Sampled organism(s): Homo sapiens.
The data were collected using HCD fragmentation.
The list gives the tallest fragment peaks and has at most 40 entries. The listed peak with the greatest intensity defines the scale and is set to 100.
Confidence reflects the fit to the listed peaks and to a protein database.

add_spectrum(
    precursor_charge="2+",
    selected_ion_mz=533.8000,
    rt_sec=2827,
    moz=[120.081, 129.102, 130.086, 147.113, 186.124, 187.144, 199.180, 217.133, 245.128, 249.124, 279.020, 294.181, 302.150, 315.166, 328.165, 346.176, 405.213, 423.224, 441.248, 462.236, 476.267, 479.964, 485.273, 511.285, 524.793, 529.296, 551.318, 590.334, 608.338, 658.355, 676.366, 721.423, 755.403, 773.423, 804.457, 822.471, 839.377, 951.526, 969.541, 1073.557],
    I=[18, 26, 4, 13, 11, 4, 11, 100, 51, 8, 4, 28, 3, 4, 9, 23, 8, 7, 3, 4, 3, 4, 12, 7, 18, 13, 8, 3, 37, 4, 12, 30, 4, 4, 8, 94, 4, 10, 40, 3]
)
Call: PFTLGKEFK
Posterior probability: 99%
Mods: none | Molecular formula: C52H79N11O13 | Calculated monoisotopic mass: 1065.5859 Da | Error: -0.4 ppm | Intensity explained: 89% | Taxon: Homo sapiens | Order taken from the database: none
Ion assignments:
mz,ion
147.11,y1
294.18,y2
423.22,y3
551.32,y4
608.34,y5
721.42,y6
822.47,y7
969.54,y8
485.27,y8^2
245.13,b2
346.18,b3
773.42,b7
129.10,y1-H2O
130.09,y1-NH3
405.21,y3-H2O
590.33,y5-H2O
804.46,y7-H2O
951.53,y8-H2O
476.27,y8-H2O^2
328.17,b3-H2O
441.25,b4-H2O
755.40,b7-H2O
217.13,a2
524.79,prec-H2O^2
186.12,int GK
249.12,int FT
315.17,int GKE
462.24,int GKEF
120.08,imm F